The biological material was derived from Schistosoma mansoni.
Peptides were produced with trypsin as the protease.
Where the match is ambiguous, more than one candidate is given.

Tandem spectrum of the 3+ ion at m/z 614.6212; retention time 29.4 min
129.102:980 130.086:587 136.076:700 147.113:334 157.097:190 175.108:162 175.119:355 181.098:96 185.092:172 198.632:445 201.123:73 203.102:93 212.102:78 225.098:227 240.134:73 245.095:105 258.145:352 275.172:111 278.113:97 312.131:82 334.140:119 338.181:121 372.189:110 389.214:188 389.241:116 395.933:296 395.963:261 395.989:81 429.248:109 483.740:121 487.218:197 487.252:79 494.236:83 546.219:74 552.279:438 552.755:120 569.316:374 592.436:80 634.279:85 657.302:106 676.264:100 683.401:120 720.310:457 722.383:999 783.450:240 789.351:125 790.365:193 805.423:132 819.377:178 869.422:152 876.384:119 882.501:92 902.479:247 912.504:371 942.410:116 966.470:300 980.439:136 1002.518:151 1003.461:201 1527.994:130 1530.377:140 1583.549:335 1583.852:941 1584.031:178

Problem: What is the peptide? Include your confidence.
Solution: ISHSSYNSPM[Oxidation]GLYNQK
Confidence: confident, 99%

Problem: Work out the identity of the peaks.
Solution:
129.102,y1-H2O
130.086,y1-NH3
136.076,Y immonium
147.113,y1
201.123,b2
258.145,y2-NH3
275.172,y2
312.131,int SHS
338.181,b3
372.189,y3-NH3
389.214,y3
483.740,y8^2
487.218,b9^2
494.236,b5-H2O
552.279,y4
657.302,b6-H2O
722.383,y6
789.351,b7
805.423,y7-CH4SO
869.422,y7
876.384,b8
966.470,y8

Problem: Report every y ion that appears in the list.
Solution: y1, y2, y3, y4, y6, y7 and y8.